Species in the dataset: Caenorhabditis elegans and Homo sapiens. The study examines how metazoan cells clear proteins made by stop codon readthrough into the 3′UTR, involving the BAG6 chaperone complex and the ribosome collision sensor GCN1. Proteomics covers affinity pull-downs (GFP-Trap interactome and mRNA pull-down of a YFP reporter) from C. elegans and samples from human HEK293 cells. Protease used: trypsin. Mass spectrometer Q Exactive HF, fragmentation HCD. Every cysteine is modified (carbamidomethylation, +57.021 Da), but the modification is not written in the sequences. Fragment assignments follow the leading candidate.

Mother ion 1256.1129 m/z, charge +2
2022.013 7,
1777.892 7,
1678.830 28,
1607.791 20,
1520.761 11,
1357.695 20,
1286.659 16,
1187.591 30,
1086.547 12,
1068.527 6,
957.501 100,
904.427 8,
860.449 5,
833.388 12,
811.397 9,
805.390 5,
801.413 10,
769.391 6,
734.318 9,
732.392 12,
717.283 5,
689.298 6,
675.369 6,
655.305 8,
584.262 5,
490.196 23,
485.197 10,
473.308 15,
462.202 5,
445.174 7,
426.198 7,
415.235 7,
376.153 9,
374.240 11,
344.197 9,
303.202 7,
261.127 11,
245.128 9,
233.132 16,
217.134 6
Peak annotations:
| m/z | ion |
|---|---|
| 303.202 | y3 +GVK |
| 374.240 | y4 +A |
| 473.308 | y5 +V |
| 675.369 | y7 +SD |
| 732.392 | y8 +G |
| 860.449 | y10 +GA |
| 957.501 | y11 +P |
| 1086.547 | y12 +E |
| 1187.591 | y13 +T |
| 1286.659 | y14 +V |
| 1357.695 | y15 +A |
| 1520.761 | y16 +Y |
| 1607.791 | y17 +S |
| 1678.830 | y18 +A |
| 1777.892 | y19 +V |
| 2022.013 | y21 +PF |
| 1068.527 | y22(2+) +N |
| 261.127 | b2 +M(ox)I |
| 376.153 | b3 +D |
| 490.196 | b4 +N |
| 734.318 | b6 +PF |
| 833.388 | b7 +V |
| 904.427 | b8 +A |
| 426.198 | b4-64 |
| 769.391 | b7-64 |
| 233.132 | a2 |
| 462.202 | a4 |
| 805.390 | a7 |
| 217.134 | internal PF-28 |
| 245.128 | internal PF |
| 344.197 | internal PFV |
| 415.235 | internal PFVA |
| 485.197 | internal PGAGSD |
First choice: M(ox)IDNPFVASYAVTEPGAGSDVAGVK (confidence 99%)
Monoisotopic mass: 2510.1999 Da; Error: +4.5 ppm; Matched intensity: 90%; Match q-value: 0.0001; Species: Caenorhabditis elegans; Measured neutral mass: 2510.211 Da; Order not fixed by the main ion series: M1-I2, P5-F6, G16-A17, S19-D20, G23-K25